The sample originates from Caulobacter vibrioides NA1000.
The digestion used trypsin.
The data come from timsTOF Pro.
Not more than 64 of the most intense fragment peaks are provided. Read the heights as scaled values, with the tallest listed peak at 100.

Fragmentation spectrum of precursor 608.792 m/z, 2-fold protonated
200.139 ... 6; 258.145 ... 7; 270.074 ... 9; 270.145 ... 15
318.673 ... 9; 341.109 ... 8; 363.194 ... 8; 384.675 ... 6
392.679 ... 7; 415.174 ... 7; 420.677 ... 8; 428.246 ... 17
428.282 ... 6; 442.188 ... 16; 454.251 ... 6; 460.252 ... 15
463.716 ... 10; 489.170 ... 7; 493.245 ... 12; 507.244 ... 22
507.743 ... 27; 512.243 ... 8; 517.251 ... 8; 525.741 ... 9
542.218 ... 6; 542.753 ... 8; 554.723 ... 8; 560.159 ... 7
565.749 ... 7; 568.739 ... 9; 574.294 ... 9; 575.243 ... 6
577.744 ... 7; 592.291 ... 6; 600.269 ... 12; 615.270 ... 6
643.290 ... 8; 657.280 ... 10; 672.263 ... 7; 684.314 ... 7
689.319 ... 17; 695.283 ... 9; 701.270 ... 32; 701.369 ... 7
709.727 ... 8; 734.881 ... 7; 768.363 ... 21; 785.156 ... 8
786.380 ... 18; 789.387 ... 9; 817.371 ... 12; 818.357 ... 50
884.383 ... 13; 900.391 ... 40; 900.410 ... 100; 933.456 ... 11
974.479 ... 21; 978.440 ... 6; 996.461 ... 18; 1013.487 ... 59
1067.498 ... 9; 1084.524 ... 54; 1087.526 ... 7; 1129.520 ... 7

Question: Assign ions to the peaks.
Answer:
- b8, 900.41
- b9, 1013.49
- b10, 1084.52
- b9^2 iso1, 507.74
- b9^2, 507.24
- b7-NH3, 768.36
- b9-NH3, 996.46
- b4, 428.25
- b8-NH3^2, 442.19
- p-NH3^2, 600.27
- y6-NH3, 657.28
- b10-NH3, 1067.50
- y4-NH3, 415.17
- b2, 200.14
- b7-NH3^2, 384.68

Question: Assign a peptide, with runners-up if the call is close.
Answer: AKLDDNQDLAN (prob. 0.95)

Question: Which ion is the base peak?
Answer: Peak at m/z 900.410, assigned b8: the first 8 residues (AKLDDNQD), charge 1+.

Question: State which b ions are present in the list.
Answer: b2, b4, b8, b9 and b10.

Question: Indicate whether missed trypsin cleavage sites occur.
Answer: It contains 1, located after K2.

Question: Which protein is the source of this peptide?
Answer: Isocitrate dehydrogenase [NADP] (CCNA_02607, A0A0H3C9I5), residues 342 to 352.